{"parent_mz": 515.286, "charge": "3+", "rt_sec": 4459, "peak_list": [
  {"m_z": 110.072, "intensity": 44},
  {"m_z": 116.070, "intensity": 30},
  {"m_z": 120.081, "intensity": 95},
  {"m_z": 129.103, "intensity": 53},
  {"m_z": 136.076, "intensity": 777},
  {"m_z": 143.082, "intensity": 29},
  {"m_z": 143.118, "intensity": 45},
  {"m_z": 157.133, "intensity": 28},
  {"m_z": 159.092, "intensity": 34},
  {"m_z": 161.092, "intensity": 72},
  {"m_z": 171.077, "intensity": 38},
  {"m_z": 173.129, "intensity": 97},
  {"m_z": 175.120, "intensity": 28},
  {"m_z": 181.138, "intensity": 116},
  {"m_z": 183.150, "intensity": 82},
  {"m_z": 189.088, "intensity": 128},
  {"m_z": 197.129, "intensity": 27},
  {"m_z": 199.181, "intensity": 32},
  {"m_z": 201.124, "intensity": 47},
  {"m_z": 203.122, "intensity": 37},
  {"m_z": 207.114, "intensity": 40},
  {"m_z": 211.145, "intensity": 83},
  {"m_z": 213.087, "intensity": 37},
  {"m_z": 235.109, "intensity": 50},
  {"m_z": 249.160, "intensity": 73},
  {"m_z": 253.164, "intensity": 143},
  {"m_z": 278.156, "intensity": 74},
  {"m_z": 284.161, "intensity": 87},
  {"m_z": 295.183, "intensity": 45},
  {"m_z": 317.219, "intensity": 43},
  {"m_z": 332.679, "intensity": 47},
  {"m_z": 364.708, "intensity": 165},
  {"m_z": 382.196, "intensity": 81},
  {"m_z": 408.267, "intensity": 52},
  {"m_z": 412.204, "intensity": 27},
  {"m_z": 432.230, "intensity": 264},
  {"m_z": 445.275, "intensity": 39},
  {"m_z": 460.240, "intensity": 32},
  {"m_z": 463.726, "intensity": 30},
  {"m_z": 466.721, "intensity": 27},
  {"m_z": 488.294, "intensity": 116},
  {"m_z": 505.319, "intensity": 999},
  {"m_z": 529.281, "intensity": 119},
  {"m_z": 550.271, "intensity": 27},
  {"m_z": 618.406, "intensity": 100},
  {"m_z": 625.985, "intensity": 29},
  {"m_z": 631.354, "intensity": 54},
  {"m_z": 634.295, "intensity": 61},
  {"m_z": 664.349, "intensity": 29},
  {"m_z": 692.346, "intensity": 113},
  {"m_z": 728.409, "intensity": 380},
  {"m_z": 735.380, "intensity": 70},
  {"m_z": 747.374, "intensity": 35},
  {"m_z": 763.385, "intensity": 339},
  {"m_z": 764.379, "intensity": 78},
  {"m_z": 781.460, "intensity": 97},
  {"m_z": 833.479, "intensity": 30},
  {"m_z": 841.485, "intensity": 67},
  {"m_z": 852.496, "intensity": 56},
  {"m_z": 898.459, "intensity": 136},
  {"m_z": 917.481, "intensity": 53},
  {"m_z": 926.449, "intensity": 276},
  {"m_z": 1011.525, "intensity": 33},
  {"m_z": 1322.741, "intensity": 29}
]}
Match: GR[Label:13C(6)]PDPYAYIPLNR[Label:13C(6)]
Est. probability: 0.99
Mods: a heavy SILAC label on R2 and a heavy SILAC label on R13
Molecular formula: C58[13C]12H106N20O19
Cleavages seen: 9 of 12
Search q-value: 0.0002
Protein: RRP12-like protein (RRP12, Q5JTH9)
Location: 1246-1258
Taxon: Homo sapiens
Measured neutral mass: 1542.836 Da
Order not shown by the fragments: G1-D4
Ions assigned:
- imm Y, 136.08
- y_1, 181.14
- IP-CO internal, 183.15
- b_2-NH3, 203.12
- YA-CO internal, 207.11
- IP internal, 211.15
- PD internal, 213.09
- YA internal, 235.11
- y_4^2, 253.16
- y_2-NH3, 278.16
- y_2, 295.18
- b_7^2, 382.20
- y_3, 408.27
- b_4, 432.23
- b_8^2, 463.73
- y_4-NH3, 488.29
- y_4, 505.32
- b_5, 529.28
- y_5, 618.41
- a_6, 664.35
- b_6, 692.35
- b_7, 763.39
- y_6, 781.46
- y_7, 852.50
- b_8, 926.45

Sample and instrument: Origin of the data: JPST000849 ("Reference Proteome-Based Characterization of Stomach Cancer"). The sample was prepared from Homo sapiens. Proteins were subjected to digestion with trypsin. Instrument used: Q Exactive. Fragmentation used: HCD.